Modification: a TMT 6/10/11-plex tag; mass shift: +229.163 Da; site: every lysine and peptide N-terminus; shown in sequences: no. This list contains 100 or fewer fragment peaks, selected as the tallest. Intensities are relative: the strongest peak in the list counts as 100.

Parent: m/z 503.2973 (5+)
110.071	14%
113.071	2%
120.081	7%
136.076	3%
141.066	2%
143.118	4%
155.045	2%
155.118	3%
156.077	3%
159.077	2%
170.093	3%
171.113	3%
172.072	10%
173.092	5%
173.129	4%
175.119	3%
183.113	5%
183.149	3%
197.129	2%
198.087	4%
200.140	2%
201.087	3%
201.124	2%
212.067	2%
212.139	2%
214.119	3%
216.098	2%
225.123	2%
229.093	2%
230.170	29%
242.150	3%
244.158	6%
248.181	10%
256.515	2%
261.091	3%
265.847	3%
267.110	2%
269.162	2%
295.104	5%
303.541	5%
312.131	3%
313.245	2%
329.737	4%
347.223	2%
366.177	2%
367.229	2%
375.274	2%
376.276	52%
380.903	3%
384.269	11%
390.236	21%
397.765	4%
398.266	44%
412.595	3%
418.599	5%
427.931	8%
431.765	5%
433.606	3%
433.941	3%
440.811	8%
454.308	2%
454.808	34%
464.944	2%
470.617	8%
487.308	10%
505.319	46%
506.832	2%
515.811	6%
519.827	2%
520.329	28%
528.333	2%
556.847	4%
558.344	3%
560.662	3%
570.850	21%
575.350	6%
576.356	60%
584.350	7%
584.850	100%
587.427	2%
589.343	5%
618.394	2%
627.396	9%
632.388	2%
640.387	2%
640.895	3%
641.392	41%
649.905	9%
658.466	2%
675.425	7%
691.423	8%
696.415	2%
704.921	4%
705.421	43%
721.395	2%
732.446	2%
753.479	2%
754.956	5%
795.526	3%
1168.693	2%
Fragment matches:
376.276  y1
505.319  y2
576.356  y3
675.425  y4
587.427  b1
658.466  b2
329.737  b2(2+)
795.526  b3
398.266  b3(2+)
265.847  b3(3+)
454.808  b4(2+)
303.541  b4(3+)
520.329  b5(2+)
347.223  b5(3+)
1168.693  b6
584.850  b6(2+)
390.236  b6(3+)
641.392  b7(2+)
427.931  b7(3+)
705.421  b8(2+)
470.617  b8(3+)
754.956  b9(2+)
560.662  b11(3+)
487.308  y2-H2O
244.158  y2-H2O(2+)
558.344  y3-H2O
632.388  b7-H2O(2+)
696.415  b8-H2O(2+)
141.066  int GT-H2O
143.118  int VA-CO
159.077  int GT
171.113  int VA
172.072  int NG
173.092  int AE-CO
173.129  int TV-CO
183.113  int TV-H2O
198.087  int GGT-H2O
201.087  int AE
201.124  int TV
214.119  int VN
216.098  int GGT
229.093  int NGG
242.150  int IQ
261.091  int ME
110.071  imm(H)
230.170  whole tag
Best hit: KAHLMEIQVNGGTVAEK
Probability: 99%
Elemental formula: C102[13C]12H193N26[15N]3O31S
Monoisotopic mass: 2511.4452 Da
Mass error: +2.0 ppm
Matched intensity: 75%
Bond coverage: 14 of 16
Source protein: Large ribosomal subunit protein uL3 (RPL3, P39023)
Residues whose order the peaks leave open: N10-G11, G12-T13

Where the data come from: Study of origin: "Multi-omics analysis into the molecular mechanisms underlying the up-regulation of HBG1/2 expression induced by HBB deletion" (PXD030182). The analysed material came from Homo sapiens. Recorded for this sample: strain: HUDEP2; material: cells; mixed conditions: wild type and HBB knockout. For digestion, trypsin was used. Instrument: LTQ Orbitrap (fragmentation by HCD).